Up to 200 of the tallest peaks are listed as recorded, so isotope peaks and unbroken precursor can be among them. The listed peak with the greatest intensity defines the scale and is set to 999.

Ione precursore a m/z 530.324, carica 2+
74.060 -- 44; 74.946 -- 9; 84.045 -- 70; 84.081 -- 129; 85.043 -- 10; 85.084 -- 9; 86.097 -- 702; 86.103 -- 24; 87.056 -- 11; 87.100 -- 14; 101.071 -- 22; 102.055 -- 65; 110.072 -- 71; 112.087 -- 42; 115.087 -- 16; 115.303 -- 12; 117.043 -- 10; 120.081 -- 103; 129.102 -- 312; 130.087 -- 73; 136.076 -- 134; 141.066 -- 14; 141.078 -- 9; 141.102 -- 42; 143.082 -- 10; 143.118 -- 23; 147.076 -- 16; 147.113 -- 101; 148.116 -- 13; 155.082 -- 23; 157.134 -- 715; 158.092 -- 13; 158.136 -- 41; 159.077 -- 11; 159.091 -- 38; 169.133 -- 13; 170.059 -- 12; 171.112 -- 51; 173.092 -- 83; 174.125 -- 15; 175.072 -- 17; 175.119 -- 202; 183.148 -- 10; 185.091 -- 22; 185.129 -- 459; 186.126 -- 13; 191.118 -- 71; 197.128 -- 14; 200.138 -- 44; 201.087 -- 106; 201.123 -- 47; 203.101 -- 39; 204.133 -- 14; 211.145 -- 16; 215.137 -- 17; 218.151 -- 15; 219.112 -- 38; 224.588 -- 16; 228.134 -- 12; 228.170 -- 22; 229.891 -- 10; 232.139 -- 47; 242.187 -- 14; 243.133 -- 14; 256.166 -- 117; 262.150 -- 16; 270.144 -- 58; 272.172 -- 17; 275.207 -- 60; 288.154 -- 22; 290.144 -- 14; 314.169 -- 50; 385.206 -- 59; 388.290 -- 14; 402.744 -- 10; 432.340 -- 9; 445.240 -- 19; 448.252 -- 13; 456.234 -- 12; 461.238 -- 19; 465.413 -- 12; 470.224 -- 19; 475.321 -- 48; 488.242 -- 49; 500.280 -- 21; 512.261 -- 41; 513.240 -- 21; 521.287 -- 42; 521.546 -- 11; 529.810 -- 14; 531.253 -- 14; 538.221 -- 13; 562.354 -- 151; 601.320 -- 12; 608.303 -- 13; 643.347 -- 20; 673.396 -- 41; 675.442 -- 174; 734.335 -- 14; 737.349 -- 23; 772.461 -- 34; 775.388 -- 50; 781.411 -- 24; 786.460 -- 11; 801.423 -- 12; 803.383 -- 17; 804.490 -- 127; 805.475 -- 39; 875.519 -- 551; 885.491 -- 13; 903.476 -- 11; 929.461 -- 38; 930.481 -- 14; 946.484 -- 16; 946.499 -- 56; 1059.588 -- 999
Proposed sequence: ALAEISSLKK
ID confidence: 99%
Modifications: none
Molecular formula: C47H86N12O15
Theoretical neutral mass: 1058.6336 Da
Share of listed intensity explained: 58%
Backbone bonds with an ion: 8 of 9
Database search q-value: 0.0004
Annotation: 147.113 y1; 275.207 y2; 388.290 y3; 475.321 y4; 562.354 y5; 675.442 y6; 804.490 y7; 402.744 y7^2; 875.519 y8; 185.129 b2; 256.166 b3; 385.206 b4; 129.102 y1-H2O; 130.087 y1-NH3; 786.460 y7-H2O; 157.134 a2; 228.170 a3; 147.076 SS-CO internal; 173.092 AE-CO internal; 175.072 SS internal; 201.087 AE internal; 201.123 IS internal; 215.137 EI-CO internal; 242.187 LK internal; 243.133 EI internal; 270.144 ISS-H2O internal; 288.154 ISS internal; 314.169 LAE internal; 84.045 imm. E-H2O; 84.081 imm. K-NH3; 86.097 imm. L/I; 102.055 imm. E; 85.084 imm. K-NH3 iso1; 87.100 imm. L/I iso1; 148.116 y1 iso1; 158.136 a2 iso1

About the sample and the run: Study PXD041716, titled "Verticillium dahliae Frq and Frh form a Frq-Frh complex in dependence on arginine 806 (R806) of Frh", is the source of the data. Taxon: Verticillium dahliae JR2. The peptides come from proteins digested with trypsin. Data were collected on Q Exactive HF. Fragments with a clear isotope pattern were recalculated as singly charged ions.